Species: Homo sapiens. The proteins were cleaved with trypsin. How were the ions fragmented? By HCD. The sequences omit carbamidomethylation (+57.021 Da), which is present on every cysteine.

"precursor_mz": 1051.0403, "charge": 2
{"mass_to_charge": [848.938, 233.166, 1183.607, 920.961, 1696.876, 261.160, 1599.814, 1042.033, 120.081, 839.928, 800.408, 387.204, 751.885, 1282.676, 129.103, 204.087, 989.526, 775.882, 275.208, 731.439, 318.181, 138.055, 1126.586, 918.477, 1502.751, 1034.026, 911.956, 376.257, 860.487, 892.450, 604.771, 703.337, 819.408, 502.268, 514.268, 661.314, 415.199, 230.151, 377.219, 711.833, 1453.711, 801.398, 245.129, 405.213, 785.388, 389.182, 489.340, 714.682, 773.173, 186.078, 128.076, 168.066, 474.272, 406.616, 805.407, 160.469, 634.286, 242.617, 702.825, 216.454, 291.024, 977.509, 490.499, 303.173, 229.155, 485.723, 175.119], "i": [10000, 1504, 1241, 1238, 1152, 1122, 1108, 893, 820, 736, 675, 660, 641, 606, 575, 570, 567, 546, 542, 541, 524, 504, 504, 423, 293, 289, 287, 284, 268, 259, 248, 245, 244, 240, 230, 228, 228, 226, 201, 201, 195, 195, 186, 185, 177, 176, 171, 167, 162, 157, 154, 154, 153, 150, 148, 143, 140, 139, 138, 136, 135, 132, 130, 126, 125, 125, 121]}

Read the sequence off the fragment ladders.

The precursor has m/z 1051.0403 and charge 2+, which gives a neutral mass of 2100.066 Da.

The y series is read from the C-terminus and starts from water plus a proton (19.018):
y2 275.208: +256.190 = maybe K + K
y3 376.257: +101.049 = T
y4 489.340: +113.083 = L/I
y? 731.439: +242.099 = a mass that would fit N + Q
y? 860.487: +129.048 = E
y? 989.526: +129.039 = E
y? 1126.586: +137.060 = H
y? 1183.607: +57.021 = G
y? 1282.676: +99.069 = V
y? 1502.751: +220.075 = a mass that would fit G + Y
y? 1599.814: +97.063 = P
y? 1696.876: +97.062 = P
The last y ion falls 404.20 short of MH+, which corresponds to a stretch of undetermined residues

With a proton (1.007) as the starting point, the b ladder from the N-terminus reads:
b2 261.160: +260.153 = a mass that would fit F + L/I
b3 318.181: +57.021 = G
b4 405.213: +87.032 = S
b5 502.268: +97.055 = P
b? 819.408: +317.140 = a stretch of undetermined residues
b? 918.477: +99.069 = V

So far the sequence reads <gap 260.153>GSPP<gap 220.075>VGHEE<gap 242.099>LT<gap 256.190>, with masses in place of the unread parts. Leu and Ile weigh the same, so both are written L.

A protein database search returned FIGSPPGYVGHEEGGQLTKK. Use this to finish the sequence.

FI weighs 260.152, for the gap of 260.153.
GY weighs 220.085, for the gap of 220.075.
GGQ weighs 242.102, for the gap of 242.099.
KK weighs 256.190, for the gap of 256.190.
Whole peptide: calculated 2100.064 Da, measured 2100.066.

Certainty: very strong
Fragment ions:
imm(F): 120.081
y1-H2O: 129.103
int. TK: 230.151
a2: 233.166
b2: 261.160
y2: 275.208
b3: 318.181
y3: 376.257
a4: 377.219
b4-H2O: 387.204
b4: 405.213
int. PPGY: 415.199
a5: 474.272
y4: 489.340
b5: 502.268
int. PPGYV: 514.268
y7: 731.439
y14++: 751.885
y15++: 800.408
b8-H2O: 801.398
b8: 819.408
y16-H2O++: 839.928
y16++: 848.938
y8: 860.487
y17++: 892.450
y18-H2O++: 911.956
b9: 918.477
y18++: 920.961
y19++: 977.509
y9: 989.526
precursor-H2O++: 1042.033
y10: 1126.586
y11: 1183.607
y12: 1282.676
y14: 1502.751
y15: 1599.814
y16: 1696.876